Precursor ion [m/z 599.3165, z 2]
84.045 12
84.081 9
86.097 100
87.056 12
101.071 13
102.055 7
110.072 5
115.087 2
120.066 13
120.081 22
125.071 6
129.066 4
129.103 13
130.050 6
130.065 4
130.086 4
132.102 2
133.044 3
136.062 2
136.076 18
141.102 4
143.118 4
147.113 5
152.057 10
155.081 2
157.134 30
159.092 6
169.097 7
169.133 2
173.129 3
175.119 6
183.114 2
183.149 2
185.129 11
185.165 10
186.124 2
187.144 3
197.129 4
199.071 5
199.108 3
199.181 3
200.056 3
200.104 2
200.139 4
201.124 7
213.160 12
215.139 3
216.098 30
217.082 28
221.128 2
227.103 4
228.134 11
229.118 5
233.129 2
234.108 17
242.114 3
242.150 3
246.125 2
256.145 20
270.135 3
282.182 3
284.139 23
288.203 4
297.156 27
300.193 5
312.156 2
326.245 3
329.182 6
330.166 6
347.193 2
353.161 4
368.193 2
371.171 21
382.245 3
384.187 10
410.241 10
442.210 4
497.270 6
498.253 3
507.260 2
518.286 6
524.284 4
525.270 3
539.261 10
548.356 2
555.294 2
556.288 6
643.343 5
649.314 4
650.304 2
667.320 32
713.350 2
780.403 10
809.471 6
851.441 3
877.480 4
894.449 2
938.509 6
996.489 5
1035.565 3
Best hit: ALPWSPAQINT [secure, 99%]
Mods: none
Elemental formula: C55H84N14O16
Explained intensity: 54%
Bonds covered: 6 of 10
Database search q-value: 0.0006
Measured neutral mass: 1196.618 Da
Specificity: one end was not made by the enzyme
Order taken from the database: A1-L2, W4-S5, P6-Q8
Interpreted peaks:
86.097 → immonium L/I
667.320 → int(PWSPAQ)
216.098 → y2-H2O
157.134 → a2
217.082 → y2-NH3
297.156 → int(PAQ)
371.171 → int(PWS)
234.108 → y2
120.066 → y1
101.071 → immonium Q
84.045 → immonium Q-NH3
87.056 → immonium N
185.129 → b2
410.241 → int(PAQI)
539.261 → int(PWSPA)
384.187 → int(SPAQ)
102.055 → y1-H2O
159.092 → immonium W
330.166 → y3-NH3
329.182 → y3-H2O
996.489 → y9-NH3
643.343 → y6
442.210 → int(WSPA)
353.161 → int(PWS-H2O)
524.284 → int(PAQIN)
851.441 → b8
282.182 → b3
555.294 → b5
347.193 → y3
713.350 → y7-NH3

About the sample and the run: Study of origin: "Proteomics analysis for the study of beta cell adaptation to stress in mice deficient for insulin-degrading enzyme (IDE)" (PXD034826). Derived from Mus musculus. The sample: strain: NOD; material: pancreatic islets. Enzymatic digestion was performed using trypsin. Measurements were performed with timsTOF as the instrument. The peak lists were processed by MaxQuant, which moves fragments of known charge to their 1+ m/z.